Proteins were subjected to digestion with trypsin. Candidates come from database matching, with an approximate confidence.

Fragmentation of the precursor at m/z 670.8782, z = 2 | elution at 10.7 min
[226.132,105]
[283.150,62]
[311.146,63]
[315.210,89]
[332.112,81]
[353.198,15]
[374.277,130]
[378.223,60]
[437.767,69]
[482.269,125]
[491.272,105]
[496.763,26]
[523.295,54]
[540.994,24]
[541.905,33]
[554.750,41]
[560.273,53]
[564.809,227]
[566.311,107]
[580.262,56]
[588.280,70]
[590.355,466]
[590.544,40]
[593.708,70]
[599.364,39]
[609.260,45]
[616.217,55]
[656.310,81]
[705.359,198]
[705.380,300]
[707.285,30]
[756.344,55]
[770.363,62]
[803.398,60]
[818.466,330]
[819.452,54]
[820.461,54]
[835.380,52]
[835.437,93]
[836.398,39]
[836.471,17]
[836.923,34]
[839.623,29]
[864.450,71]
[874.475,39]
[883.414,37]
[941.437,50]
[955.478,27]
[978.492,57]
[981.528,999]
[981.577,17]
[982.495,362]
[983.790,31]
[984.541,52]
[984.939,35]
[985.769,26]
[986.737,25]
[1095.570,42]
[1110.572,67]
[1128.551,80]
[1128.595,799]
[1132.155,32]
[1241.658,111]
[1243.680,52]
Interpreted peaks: 374.277 -> y3, 590.355 -> y5, 705.380 -> y6, 353.198 -> y6(2+), 818.466 -> y7, 981.528 -> y8, 491.272 -> y8(2+), 1128.595 -> y9, 564.809 -> y9(2+), 523.295 -> b4, 1095.570 -> b9, 482.269 -> y8-H2O(2+), 1110.572 -> y9-H2O, 332.112 -> internal-DSE
Putative IDs:
- VLFYLDSEKVK [high, 99%]
PTMs: none; Chemical formula: C64H101N13O18; Precursor error: +2.3 ppm; Matched intensity: 55%; Bonds covered: 7 of 10; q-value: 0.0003